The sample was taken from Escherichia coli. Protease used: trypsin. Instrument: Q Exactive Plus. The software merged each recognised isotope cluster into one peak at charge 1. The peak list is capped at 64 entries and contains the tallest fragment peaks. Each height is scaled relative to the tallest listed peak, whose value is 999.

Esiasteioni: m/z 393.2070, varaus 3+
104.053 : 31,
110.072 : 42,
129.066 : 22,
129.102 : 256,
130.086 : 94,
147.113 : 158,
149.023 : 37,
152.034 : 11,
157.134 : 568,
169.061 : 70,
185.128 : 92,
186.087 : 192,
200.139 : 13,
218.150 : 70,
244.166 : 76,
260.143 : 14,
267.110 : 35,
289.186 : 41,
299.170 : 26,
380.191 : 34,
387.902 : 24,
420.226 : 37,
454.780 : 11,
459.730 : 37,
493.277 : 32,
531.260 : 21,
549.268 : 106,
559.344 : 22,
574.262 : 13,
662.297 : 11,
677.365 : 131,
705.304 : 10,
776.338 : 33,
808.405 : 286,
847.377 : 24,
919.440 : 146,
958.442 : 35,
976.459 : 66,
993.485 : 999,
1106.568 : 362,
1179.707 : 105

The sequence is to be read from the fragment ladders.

Precursor m/z 393.2070, charge 3+, neutral mass 1176.599 Da.

y series, C-terminal end first, starting from the mass of water plus a proton (19.018):
y1 147.113: +128.095 = K
y2 218.150: +71.037 = A
y3 289.186: +71.036 = A
y4 420.226: +131.040 = M
y5 549.268: +129.042 = E
y6 677.365: +128.097 = K
y7 808.405: +131.040 = M
y9 993.485: +185.080 = a gap that may be A + N, or G + Q (this step gives no order)
y10 1106.568: +113.083 = L/I
Interval from the last y ion to the full peptide (MH+): 71.04 = A

The steps fix AL<gap 185.080>MKEMAAK, where a mass stands for residues that they leave open. Mass does not tell L from I, so L stands for either.

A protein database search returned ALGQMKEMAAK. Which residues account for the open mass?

185.080: GQ, 185.080 by calculation
Calculated mass 1176.600 Da; observed 1176.599 Da.

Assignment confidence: 99%
Fragment ions:
147.113: y1 +K
218.150: y2 +A
289.186: y3 +A
420.226: y4 +M
549.268: y5 +E
677.365: y6 +K
808.405: y7 +M
993.485: y9 +GQ
1106.568: y10 +L
185.128: b2 +AL
129.102: y1-H2O
130.086: y1-NH3
200.139: y2-H2O
531.260: y5-H2O
919.440: y8-NH3
459.730: y8-H2O²⁺
976.459: y9-NH3
157.134: a2
186.087: int(GQ)
260.143: int(MK)
299.170: int(LGQ)
104.053: M immonium